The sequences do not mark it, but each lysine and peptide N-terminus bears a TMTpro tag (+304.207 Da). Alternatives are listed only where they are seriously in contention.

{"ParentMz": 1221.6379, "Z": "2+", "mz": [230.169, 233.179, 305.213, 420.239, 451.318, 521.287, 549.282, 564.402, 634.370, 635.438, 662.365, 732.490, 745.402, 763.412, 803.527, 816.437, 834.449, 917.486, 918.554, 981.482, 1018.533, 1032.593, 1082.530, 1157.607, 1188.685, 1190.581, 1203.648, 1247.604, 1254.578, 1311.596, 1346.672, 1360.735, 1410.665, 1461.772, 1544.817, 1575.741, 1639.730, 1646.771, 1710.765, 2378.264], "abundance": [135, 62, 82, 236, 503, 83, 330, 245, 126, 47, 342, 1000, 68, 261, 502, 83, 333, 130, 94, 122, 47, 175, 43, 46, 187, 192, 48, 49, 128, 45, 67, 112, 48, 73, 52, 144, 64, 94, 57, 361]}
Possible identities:
* DEITAM(+15.99)TGDGVNDAPALK (99%)
Mods: oxidation on M6; Chemical formula: C91[13C]14H174N22[15N]4O37S; Error: +0.3 ppm; Matched intensity: 90%; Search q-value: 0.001; Measured neutral mass: 2441.261 Da; Peptide ends: one end was not made by the enzyme
Peak assignments: 451.318 (y(1)+ +K) | 564.402 (y(2)+ +L) | 635.438 (y(3)+ +A) | 732.490 (y(4)+ +P) | 803.527 (y(5)+ +A) | 918.554 (y(6)+ +D) | 1032.593 (y(7)+ +N) | 1188.685 (y(9)+ +GV) | 1360.735 (y(11)+ +GD) | 1461.772 (y(12)+ +T) | 420.239 (b(1)+ +D) | 549.282 (b(2)+ +E) | 662.365 (b(3)+ +I) | 763.412 (b(4)+ +T) | 834.449 (b(5)+ +A) | 981.482 (b(6)+ +M(+15.99)) | 1082.530 (b(7)+ +T) | 1254.578 (b(9)+ +GD) | 1311.596 (b(10)+ +G) | 1410.665 (b(11)+ +V) | 1639.730 (b(13)+ +ND) | 1710.765 (b(14)+ +A) | 1544.817 (y(13)-CH4SO+) | 745.402 (b(4)-H2O+) | 816.437 (b(5)-H2O+) | 917.486 (b(6)-CH4SO+) | 1018.533 (b(7)-CH4SO+) | 1190.581 (b(9)-CH4SO+) | 1247.604 (b(10)-CH4SO+) | 1346.672 (b(11)-CH4SO+) | 1575.741 (b(13)-CH4SO+) | 1646.771 (b(14)-CH4SO+) | 521.287 (a(2)+) | 634.370 (a(3)+) | 305.213 (whole tag)

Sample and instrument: Taxon: Mus musculus. Experimental condition: strain: C57BL/6J; genotype: wild type; mixed in run: ages 6, 15, 24 and 30 months. The digestion used trypsin. The experiment used Orbitrap Fusion Lumos as its mass spectrometer.